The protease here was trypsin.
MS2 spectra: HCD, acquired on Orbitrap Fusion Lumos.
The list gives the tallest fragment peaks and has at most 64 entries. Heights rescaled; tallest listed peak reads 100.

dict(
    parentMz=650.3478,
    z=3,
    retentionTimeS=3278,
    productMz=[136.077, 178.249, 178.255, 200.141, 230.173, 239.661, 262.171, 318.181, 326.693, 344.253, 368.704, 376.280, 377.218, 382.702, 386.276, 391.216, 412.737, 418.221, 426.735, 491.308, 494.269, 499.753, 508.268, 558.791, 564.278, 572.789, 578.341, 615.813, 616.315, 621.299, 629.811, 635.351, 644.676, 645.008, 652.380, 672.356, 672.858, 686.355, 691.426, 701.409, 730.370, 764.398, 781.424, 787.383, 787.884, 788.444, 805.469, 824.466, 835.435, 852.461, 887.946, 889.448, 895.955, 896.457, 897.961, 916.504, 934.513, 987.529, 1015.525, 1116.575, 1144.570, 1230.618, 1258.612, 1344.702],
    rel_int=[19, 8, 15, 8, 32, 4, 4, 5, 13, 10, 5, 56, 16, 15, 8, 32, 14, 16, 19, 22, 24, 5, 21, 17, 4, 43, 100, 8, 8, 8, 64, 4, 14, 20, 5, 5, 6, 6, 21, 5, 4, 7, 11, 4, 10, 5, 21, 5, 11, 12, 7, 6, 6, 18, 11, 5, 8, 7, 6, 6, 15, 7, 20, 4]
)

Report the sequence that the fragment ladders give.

For precursor m/z 650.3478 and charge 3+: neutral mass 1948.022 Da.

Starting from water plus a proton (19.018), the y series reads from the C-terminus:
y1 376.280: +357.262 = K(+229.16)
y2 491.308: +115.028 = D
y3 578.341: +87.033 = S
y4 691.426: +113.085 = L/I
y5 805.469: +114.043 = N
y6 934.513: +129.044 = E
Interval from the last y ion to the full peptide (MH+): 1014.52 = an unassigned stretch

In the b series, reading runs from the N-terminus and begins at a proton (1.007):
b1 386.276: +385.269 = R with the terminal +229.16
b3 652.380: +266.104 = possibly E + H (order not shown)
b4 781.424: +129.044 = E
b5 852.461: +71.037 = A
b6 1015.525: +163.064 = Y
b7 1144.570: +129.045 = E
b8 1258.612: +114.042 = N

From these steps alone: [+229.1629]-R<gap 266.104>EAYENLSDK[+229.1629]. Read L as L or I.

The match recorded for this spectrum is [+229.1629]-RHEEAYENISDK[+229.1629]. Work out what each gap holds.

266.104: HE, 266.102 by calculation
Peptide mass: 1948.006 Da (calculated).

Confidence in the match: 0.99
Ions assigned: 136.077 = Imm-Y, 230.173 = whole tag, 262.171 = b2^2, 318.181 = b3-NH3^2, 326.693 = b3^2, 376.280 = y1, 382.702 = b4-NH3^2, 386.276 = b1, 391.216 = b4^2, 418.221 = b5-NH3^2, 426.735 = b5^2, 491.308 = y2, 499.753 = b6-NH3^2, 508.268 = b6^2, 564.278 = b7-NH3^2, 572.789 = b7^2, 578.341 = y3, 621.299 = b8-NH3^2, 629.811 = b8^2, 635.351 = b3-NH3, 644.676 = precursor-NH3^3, 645.008 = precursor-NH3^3 M+1, 652.380 = b3, 686.355 = b9^2, 691.426 = y4, 764.398 = b4-NH3, 781.424 = b4, 787.383 = b11^2, 788.444 = y5-NH3, 805.469 = y5, 824.466 = a5, 835.435 = b5-NH3, 852.461 = b5, 916.504 = y6-H2O, 934.513 = y6, 987.529 = a6, 1015.525 = b6, 1116.575 = a7, 1144.570 = b7, 1230.618 = a8, 1258.612 = b8